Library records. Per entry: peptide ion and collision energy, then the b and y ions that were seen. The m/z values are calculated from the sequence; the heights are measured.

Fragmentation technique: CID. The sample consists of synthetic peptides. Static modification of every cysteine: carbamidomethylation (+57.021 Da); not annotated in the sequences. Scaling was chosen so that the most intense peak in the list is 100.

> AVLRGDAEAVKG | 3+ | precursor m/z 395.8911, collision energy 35
1) 171.113|8 <b2>
2) 187.624|1 <y4^2>
3) 204.134|1 <y2>
4) 220.653|1 <b4^2>
5) 249.163|1 <b5^2>
6) 252.145|1 <y5^2>
7) 284.197|1 <b3>
8) 287.663|1 <y6^2>
9) 303.203|3 <y3>
10) 306.677|1 <b6^2>
11) 342.195|1 <b7^2>
12) 345.177|1 <y7^2>
13) 373.688|1 <y8^2>
14) 374.240|9 <y4>
15) 406.717|3 <b8^2>
16) 440.298|1 <b4>
17) 442.235|2 <b9^2>
18) 451.738|2 <y9^2>
19) 491.769|1 <b10^2>
20) 497.319|1 <b5>
21) 503.282|2 <y5>
22) 508.280|100 <y10^2>
23) 555.817|1 <b11^2>
24) 557.814|2 <y11^2>
25) 574.320|1 <y6>
26) 612.346|1 <b6>
27) 683.383|1 <b7>
28) 689.346|1 <y7>
29) 746.368|1 <y8>
30) 812.426|1 <b8>
31) 883.463|1 <b9>
32) 982.532|1 <b10>

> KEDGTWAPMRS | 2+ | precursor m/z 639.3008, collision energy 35
1) 258.145|7 <b2>
2) 262.151|2 <y2>
3) 266.124|1 <b5^2>
4) 281.144|1 <y5^2>
5) 359.164|1 <b6^2>
6) 373.172|28 <b3>
7) 374.184|4 <y6^2>
8) 393.191|3 <y3>
9) 430.193|3 <b4>
10) 443.209|1 <b8^2>
11) 453.219|1 <y8^2>
12) 490.244|100 <y4>
13) 531.241|11 <b5>
14) 561.281|67 <y5>
15) 575.253|2 <y10^2>
16) 586.779|32 <b10^2>
17) 717.320|14 <b6>
18) 747.361|65 <y6>
19) 788.357|34 <b7>
20) 848.408|15 <y7>
21) 885.410|1 <b8>
22) 905.430|84 <y8>
23) 1016.451|4 <b9>
24) 1020.457|66 <y9>
25) 1149.499|62 <y10>
26) 1172.552|1 <b10>

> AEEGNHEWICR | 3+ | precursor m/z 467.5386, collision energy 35
1) 175.119|1 <y1>
2) 201.087|12 <b2>
3) 224.620|1 <y3^2>
4) 319.630|1 <b6^2>
5) 330.130|2 <b3>
6) 335.150|1 <y2>
7) 382.181|1 <y5^2>
8) 384.151|1 <b7^2>
9) 387.151|1 <b4>
10) 448.234|4 <y3>
11) 450.711|2 <y6^2>
12) 477.191|1 <b8^2>
13) 501.194|1 <b5>
14) 507.732|1 <y7^2>
15) 533.733|1 <b9^2>
16) 536.243|16 <y8^2>
17) 600.764|100 <y9^2>
18) 613.748|1 <b10^2>
19) 634.313|2 <y4>
20) 638.253|1 <b6>
21) 665.286|6 <y10^2>
22) 763.356|1 <y5>
23) 767.295|1 <b7>
24) 953.375|1 <b8>
25) 1071.479|1 <y8>

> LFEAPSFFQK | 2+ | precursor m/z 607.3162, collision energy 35
1) 261.160|39 <b2>
2) 275.171|1 <y2>
3) 377.200|5 <y6^2>
4) 390.202|18 <b3>
5) 412.719|1 <y7^2>
6) 422.240|4 <y3>
7) 461.239|44 <b4>
8) 477.240|3 <y8^2>
9) 550.774|10 <y9^2>
10) 558.292|2 <b5>
11) 569.308|2 <y4>
12) 645.324|1 <b6>
13) 656.340|3 <y5>
14) 753.393|100 <y6>
15) 792.393|3 <b7>
16) 824.430|46 <y7>
17) 939.461|3 <b8>
18) 953.473|90 <y8>
19) 1067.520|7 <b9>
20) 1100.541|2 <y9>

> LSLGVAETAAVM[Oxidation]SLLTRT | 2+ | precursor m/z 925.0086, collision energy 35
1) 276.167|5 <y2>
2) 314.207|1 <b3>
3) 371.229|7 <b4>
4) 377.214|16 <y3>
5) 470.297|11 <b5>
6) 490.298|30 <y4>
7) 504.281|2 <y9^2>
8) 541.334|6 <b6>
9) 590.324|3 <y11^2>
10) 603.382|13 <y5>
11) 670.377|8 <b7>
12) 690.364|30 <y13^2>
13) 690.414|30 <y6>
14) 739.898|8 <y14^2>
15) 768.409|9 <y15^2>
16) 771.425|12 <b8>
17) 837.450|57 <y7>
18) 842.462|25 <b9>
19) 865.479|100 <b17^2>
20) 868.467|25 <y17^2>
21) 913.499|12 <b10>
22) 936.518|30 <y8>
23) 1007.555|50 <y9>
24) 1012.567|14 <b11>
25) 1078.593|36 <y10>
26) 1159.603|18 <b12>
27) 1179.640|32 <y11>
28) 1246.635|8 <b13>
29) 1308.683|25 <y12>
30) 1359.719|12 <b14>
31) 1379.720|36 <y13>
32) 1472.803|18 <b15>
33) 1478.788|5 <y14>
34) 1535.810|4 <y15>
35) 1573.851|7 <b16>
36) 1648.894|1 <y16>

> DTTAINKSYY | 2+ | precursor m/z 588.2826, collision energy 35
1) 182.081|22 <y1>
2) 217.082|3 <b2>
3) 318.130|2 <b3>
4) 345.145|17 <y2>
5) 389.167|10 <b4>
6) 394.203|1 <y6^2>
7) 416.214|1 <b8^2>
8) 429.721|1 <y7^2>
9) 432.177|3 <y3>
10) 480.245|13 <y8^2>
11) 497.746|9 <b9^2>
12) 502.251|15 <b5>
13) 530.769|1 <y9^2>
14) 560.271|4 <y4>
15) 616.294|2 <b6>
16) 674.314|30 <y5>
17) 744.389|5 <b7>
18) 787.398|27 <y6>
19) 831.421|23 <b8>
20) 858.436|10 <y7>
21) 959.483|8 <y8>
22) 994.484|100 <b9>
23) 1060.531|1 <y9>

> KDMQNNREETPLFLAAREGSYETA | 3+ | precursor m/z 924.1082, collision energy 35
1) 309.139|1 <b5^2>
2) 320.145|1 <y3>
3) 366.161|1 <b6^2>
4) 375.170|1 <b3>
5) 444.211|1 <b7^2>
6) 483.209|1 <y4>
7) 492.225|1 <y9^2>
8) 503.228|1 <b4>
9) 508.733|2 <b8^2>
10) 570.241|2 <y5>
11) 573.254|5 <b9^2>
12) 584.286|1 <y11^2>
13) 617.271|1 <b5>
14) 623.778|22 <b10^2>
15) 627.262|1 <y6>
16) 657.820|2 <y12^2>
17) 672.304|8 <b11^2>
18) 728.846|25 <b12^2>
19) 731.314|2 <b6>
20) 756.305|4 <y7>
21) 762.888|2 <y14^2>
22) 802.380|36 <b13^2>
23) 813.412|6 <y15^2>
24) 858.922|43 <b14^2>
25) 877.933|2 <y16^2>
26) 887.415|7 <b7>
27) 912.406|16 <y8>
28) 929.959|1 <b16^2>
29) 942.455|1 <y17^2>
30) 983.443|24 <y9>
31) 1008.010|27 <b17^2>
32) 1016.458|2 <b8>
33) 1020.505|2 <y18^2>
34) 1054.480|37 <y10>
35) 1072.531|22 <b18^2>
36) 1077.527|2 <y19^2>
37) 1101.042|14 <b19^2>
38) 1134.548|6 <y20^2>
39) 1144.558|15 <b20^2>
40) 1145.500|5 <b9>
41) 1167.564|20 <y11>
42) 1198.578|4 <y21^2>
43) 1226.090|49 <b21^2>
44) 1246.548|9 <b10>
45) 1264.098|24 <y22^2>
46) 1290.611|100 <b22^2>
47) 1314.632|14 <y12>
48) 1321.611|28 <y23^2>
49) 1341.135|1 <b23^2>
50) 1343.601|1 <b11>
51) 1427.717|2 <y13>
52) 1456.685|2 <b12>
53) 1524.769|6 <y14>
54) 1603.753|1 <b13>
55) 1625.817|2 <y15>
56) 1716.837|1 <b14>
57) 1754.859|1 <y16>
58) 1787.875|1 <b15>
59) 1883.902|1 <y17>

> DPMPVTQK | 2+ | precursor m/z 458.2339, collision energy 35
1) 147.113|1 <y1>
2) 213.087|7 <b2>
3) 238.147|1 <y4^2>
4) 275.171|1 <y2>
5) 286.674|2 <y5^2>
6) 344.127|24 <b3>
7) 352.194|32 <y6^2>
8) 376.219|5 <y3>
9) 400.720|15 <y7^2>
10) 441.180|9 <b4>
11) 475.287|2 <y4>
12) 540.249|3 <b5>
13) 572.340|100 <y5>
14) 641.296|1 <b6>
15) 703.381|13 <y6>
16) 769.355|3 <b7>
17) 800.433|1 <y7>